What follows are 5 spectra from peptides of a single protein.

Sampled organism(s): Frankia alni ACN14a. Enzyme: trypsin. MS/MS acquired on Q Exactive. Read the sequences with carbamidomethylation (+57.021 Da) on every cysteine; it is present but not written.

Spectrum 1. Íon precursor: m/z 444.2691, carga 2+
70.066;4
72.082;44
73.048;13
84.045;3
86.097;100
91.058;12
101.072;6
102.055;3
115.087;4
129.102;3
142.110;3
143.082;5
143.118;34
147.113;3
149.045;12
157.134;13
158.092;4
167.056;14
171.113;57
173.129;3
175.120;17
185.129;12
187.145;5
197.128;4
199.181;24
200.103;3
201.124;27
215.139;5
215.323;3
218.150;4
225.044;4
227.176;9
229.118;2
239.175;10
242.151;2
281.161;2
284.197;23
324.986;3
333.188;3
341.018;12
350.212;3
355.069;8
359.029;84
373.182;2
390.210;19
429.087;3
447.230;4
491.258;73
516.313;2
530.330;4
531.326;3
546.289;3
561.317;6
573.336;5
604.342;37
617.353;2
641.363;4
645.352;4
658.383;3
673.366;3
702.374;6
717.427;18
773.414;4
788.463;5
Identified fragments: 175.120 (y1 +R); 333.188 (y3 +GT); 390.210 (y4 +G); 491.258 (y5 +T); 604.342 (y6 +I); 717.427 (y7 +L); 788.463 (y8 +A); 171.113 (b2 +VA); 284.197 (b3 +L); 158.092 (y1-17); 373.182 (y4-17); 350.212 (y7-18^2); 143.118 (a2); 157.134 (AL-28 internal); 185.129 (AL internal); 187.145 (IT-28 internal); 197.128 (IT-18 internal); 199.181 (LI-28 internal); 215.139 (IT internal); 227.176 (LI internal); 72.082 (Imm-V); 86.097 (Imm-L/I)
Peptide candidates:
1. VALITGGTR (secure)

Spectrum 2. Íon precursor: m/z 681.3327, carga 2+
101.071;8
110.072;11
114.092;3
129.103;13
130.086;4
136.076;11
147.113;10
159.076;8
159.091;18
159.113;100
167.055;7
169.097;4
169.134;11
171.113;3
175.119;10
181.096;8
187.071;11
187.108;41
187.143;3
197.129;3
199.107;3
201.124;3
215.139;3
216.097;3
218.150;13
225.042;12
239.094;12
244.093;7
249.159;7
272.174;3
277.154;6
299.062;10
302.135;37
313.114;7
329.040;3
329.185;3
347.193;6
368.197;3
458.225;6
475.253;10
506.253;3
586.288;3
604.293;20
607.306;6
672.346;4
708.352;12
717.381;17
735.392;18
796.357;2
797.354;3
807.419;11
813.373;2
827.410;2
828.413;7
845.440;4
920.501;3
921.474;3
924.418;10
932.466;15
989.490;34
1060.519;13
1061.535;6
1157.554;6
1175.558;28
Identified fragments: 147.113 (y1 +K); 218.150 (y2 +A); 347.193 (y3 +E); 475.253 (y4 +Q); 604.293 (y5 +E); 717.381 (y6 +I); 845.440 (y7 +Q); 932.466 (y8 +S); 989.490 (y9 +G); 1060.519 (y10 +A); 1175.558 (y11 +D); 187.108 (b2 +SV); 302.135 (b3 +D); 129.103 (y1-18); 130.086 (y1-17); 201.124 (y2-17); 329.185 (y3-18); 458.225 (y4-17); 586.288 (y5-18); 828.413 (y7-17); 1157.554 (y11-18); 169.097 (b2-18); 159.113 (a2); 159.076 (DA-28 internal); 187.071 (DA internal); 216.097 (SQ internal); 244.093 (DAG internal); 101.071 (Imm-Q)
Peptide candidates:
1. SVDAGSQIEQEAK (secure)

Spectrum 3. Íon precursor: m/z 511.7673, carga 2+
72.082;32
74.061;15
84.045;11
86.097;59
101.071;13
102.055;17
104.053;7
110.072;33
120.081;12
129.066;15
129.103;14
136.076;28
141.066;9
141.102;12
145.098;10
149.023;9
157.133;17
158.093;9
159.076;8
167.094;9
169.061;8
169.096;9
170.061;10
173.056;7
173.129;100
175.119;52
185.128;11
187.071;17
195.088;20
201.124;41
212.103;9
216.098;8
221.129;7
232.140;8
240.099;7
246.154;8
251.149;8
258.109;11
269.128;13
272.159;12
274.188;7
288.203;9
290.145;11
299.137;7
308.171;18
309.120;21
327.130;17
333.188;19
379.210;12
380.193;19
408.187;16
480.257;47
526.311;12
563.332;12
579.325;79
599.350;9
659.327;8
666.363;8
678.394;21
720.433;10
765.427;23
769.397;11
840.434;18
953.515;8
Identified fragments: 175.119 (y1 +R); 232.140 (y2 +G); 333.188 (y3 +T); 480.257 (y4 +F); 579.325 (y5 +V); 678.394 (y6 +V); 765.427 (y7 +S); 187.071 (b2 +EG); 258.109 (b3 +A); 158.093 (y1-17); 169.061 (b2-18); 240.099 (b3-18); 327.130 (b4-18); 102.055 (a1); 159.076 (a2); 216.098 (GAS internal); 72.082 (Imm-V); 74.061 (Imm-T); 84.045 (Imm-E-18); 120.081 (Imm-F)
Peptide candidates:
1. EGASVVFTGR (secure)

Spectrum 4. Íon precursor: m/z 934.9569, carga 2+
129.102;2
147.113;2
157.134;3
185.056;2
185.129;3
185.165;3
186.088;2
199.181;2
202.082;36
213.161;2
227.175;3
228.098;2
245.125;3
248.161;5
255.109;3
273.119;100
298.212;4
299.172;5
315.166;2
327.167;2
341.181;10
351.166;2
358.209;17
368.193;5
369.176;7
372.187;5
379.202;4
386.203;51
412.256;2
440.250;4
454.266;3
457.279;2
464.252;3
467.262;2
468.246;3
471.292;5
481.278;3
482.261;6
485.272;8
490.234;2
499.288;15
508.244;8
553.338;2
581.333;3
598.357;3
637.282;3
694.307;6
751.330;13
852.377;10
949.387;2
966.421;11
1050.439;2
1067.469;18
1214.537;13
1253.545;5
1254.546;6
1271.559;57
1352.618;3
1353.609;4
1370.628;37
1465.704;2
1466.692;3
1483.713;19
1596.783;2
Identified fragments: 147.113 (y1 +K); 248.161 (y2 +T); 379.202 (y3 +M); 508.244 (y4 +E); 637.282 (y5 +E); 694.307 (y6 +G); 751.330 (y7 +G); 852.377 (y8 +T); 966.421 (y9 +N); 1067.469 (y10 +T); 1214.537 (y11 +F); 1271.559 (y12 +G); 1370.628 (y13 +V); 1483.713 (y14 +I); 1596.783 (y15 +I); 202.082 (b2 +SN); 273.119 (b3 +A); 386.203 (b4 +I); 499.288 (b5 +I); 598.357 (b6 +V); 129.102 (y1-18); 490.234 (y4-18); 949.387 (y9-17); 1050.439 (y10-17); 1253.545 (y12-18); 1352.618 (y13-18); 1353.609 (y13-17); 1465.704 (y14-18); 1466.692 (y14-17); 185.056 (b2-17); 255.109 (b3-18); 368.193 (b4-18); 369.176 (b4-17); 481.278 (b5-18); 482.261 (b5-17); 581.333 (b6-17); 245.125 (a3); 358.209 (a4); 471.292 (a5); 157.134 (AI-28 internal); 185.129 (AI internal); 185.165 (IV-28 internal); 186.088 (NA internal); 199.181 (II-28 internal); 213.161 (IV internal); 227.175 (II internal); 298.212 (AII internal); 299.172 (NAI internal); 412.256 (NAII internal); 1254.546 (y12-18 isotope)
Peptide candidates:
1. SNAIIVGFTNTGGEEMTK (secure)

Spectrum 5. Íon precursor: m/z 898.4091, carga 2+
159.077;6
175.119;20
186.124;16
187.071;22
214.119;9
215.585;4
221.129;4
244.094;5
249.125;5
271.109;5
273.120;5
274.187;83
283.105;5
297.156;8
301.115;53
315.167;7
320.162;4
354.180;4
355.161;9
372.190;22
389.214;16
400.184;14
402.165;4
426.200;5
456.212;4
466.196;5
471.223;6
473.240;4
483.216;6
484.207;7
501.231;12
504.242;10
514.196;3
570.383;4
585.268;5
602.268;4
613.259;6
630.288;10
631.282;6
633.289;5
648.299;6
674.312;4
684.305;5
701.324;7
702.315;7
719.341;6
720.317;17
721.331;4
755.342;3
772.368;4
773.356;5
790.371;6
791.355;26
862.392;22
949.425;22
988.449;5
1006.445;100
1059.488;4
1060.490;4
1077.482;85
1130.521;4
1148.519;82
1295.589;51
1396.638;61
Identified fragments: 175.119 (y1 +R); 274.187 (y2 +V); 389.214 (y3 +D); 504.242 (y4 +D); 633.289 (y5 +E); 720.317 (y6 +S); 791.355 (y7 +A); 862.392 (y8 +A); 949.425 (y9 +S); 1006.445 (y10 +G); 1077.482 (y11 +A); 1148.519 (y12 +A); 1295.589 (y13 +F); 1396.638 (y14 +T); 187.071 (b2 +GE); 301.115 (b3 +N); 400.184 (b4 +V); 501.231 (b5 +T); 648.299 (b6 +F); 719.341 (b7 +A); 790.371 (b8 +A); 372.190 (y3-17); 283.105 (b3-18); 483.216 (b5-18); 484.207 (b5-17); 630.288 (b6-18); 701.324 (b7-18); 702.315 (b7-17); 772.368 (b8-18); 159.077 (a2); 273.120 (a3); 473.240 (a5); 186.124 (NV-28 internal); 214.119 (NV internal); 221.129 (TF-28 internal); 244.094 (EN internal); 249.125 (TF internal); 297.156 (NVT-18 internal); 315.167 (NVT internal); 320.162 (TFA internal)
Peptide candidates:
1. GENVTFAAGSAASEDDVR (secure)

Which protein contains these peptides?
Oxidoreductase, short-chain dehydrogenase/reductase (FRAAL4026, Q0RIK0).

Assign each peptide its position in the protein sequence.
VALITGGTR (10-18), EGASVVFTGR (31-40), SVDAGSQIEQEAK (41-53), GENVTFAAGSAASEDDVR (56-73), SNAIIVGFTNTGGEEMTK (189-206).

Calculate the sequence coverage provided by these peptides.
The covered part amounts to 68 of 275 residues (25%).